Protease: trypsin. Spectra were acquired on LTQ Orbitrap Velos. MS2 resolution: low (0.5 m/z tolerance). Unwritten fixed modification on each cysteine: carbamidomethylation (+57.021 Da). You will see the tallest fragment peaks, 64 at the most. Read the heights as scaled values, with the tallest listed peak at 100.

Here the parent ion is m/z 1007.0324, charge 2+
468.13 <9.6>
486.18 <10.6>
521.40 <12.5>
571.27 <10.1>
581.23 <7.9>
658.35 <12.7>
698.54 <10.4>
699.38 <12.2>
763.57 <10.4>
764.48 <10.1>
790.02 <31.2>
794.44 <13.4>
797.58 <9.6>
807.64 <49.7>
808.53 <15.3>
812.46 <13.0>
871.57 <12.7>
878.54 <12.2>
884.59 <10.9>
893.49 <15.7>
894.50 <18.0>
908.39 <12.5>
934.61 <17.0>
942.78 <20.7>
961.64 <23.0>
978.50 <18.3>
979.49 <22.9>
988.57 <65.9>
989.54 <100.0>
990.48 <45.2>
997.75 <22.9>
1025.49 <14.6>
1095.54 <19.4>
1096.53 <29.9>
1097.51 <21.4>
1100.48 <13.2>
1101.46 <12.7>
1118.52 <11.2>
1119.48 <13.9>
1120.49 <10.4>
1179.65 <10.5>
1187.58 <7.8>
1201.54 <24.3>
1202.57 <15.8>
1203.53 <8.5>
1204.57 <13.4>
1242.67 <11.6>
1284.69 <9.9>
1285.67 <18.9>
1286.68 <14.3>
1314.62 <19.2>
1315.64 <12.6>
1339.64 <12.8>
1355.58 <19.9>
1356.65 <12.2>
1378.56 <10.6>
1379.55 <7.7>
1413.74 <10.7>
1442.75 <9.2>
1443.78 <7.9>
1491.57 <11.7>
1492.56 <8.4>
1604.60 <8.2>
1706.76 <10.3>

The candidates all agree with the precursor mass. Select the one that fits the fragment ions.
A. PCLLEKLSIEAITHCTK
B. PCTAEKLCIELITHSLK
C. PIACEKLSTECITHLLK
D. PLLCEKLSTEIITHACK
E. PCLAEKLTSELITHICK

Answer E: PCLAEKLTSELITHICK.

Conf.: high, 99%
Annotation:
571.27,b5
658.35,y5
699.38,b6
794.44,b7-H2O
797.58,b14^2
812.46,b7
878.54,y15^2
884.59,y7
1100.48,y9
1201.54,y10
1202.57,y10 isotope
1242.67,b11
1314.62,y11
1315.64,y11 isotope
1355.58,b12
1356.65,b12 isotope
1442.75,y12
1443.78,y12 isotope
1706.76,b15